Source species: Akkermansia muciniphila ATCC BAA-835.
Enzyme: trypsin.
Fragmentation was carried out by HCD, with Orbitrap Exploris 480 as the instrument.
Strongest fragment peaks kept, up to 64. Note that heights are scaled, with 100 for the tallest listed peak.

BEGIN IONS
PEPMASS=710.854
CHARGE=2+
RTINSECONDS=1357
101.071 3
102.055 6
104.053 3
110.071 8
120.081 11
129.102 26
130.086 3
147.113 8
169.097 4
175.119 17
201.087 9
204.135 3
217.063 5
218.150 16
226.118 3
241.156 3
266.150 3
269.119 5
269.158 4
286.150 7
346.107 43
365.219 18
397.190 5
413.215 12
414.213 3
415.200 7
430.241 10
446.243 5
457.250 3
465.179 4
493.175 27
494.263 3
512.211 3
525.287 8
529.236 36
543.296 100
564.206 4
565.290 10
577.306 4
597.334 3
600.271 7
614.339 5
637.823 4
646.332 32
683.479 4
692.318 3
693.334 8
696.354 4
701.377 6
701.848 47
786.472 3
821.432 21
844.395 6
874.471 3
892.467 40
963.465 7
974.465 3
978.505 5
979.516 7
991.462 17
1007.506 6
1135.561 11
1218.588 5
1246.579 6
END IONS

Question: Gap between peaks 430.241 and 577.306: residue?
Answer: Here the gap is 147.065, a match for phenylalanine (F) with its residue mass of 147.068.

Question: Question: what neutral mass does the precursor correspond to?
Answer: Neutral mass = 2 × (m/z − 1.00728) = 1419.693 Da.

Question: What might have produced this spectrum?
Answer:
1. ERQDAPFFPSAR, probability 99%

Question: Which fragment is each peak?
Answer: {"701.848": "precursor-H2O²⁺", "892.467": "y8", "529.236": "b4", "646.332": "y11²⁺", "821.432": "y7", "991.462": "b8", "175.119": "y1", "413.215": "y4-NH3", "1135.561": "y10", "120.081": "imm F", "430.241": "y4", "286.150": "b2", "600.271": "b5", "963.465": "a8", "102.055": "a1", "844.395": "b7", "1246.579": "b11", "1007.506": "y9", "1218.588": "a11", "577.306": "y5", "637.823": "y11-NH3²⁺", "169.097": "AP internal", "101.071": "imm Q", "512.211": "b4-NH3", "414.213": "b3"}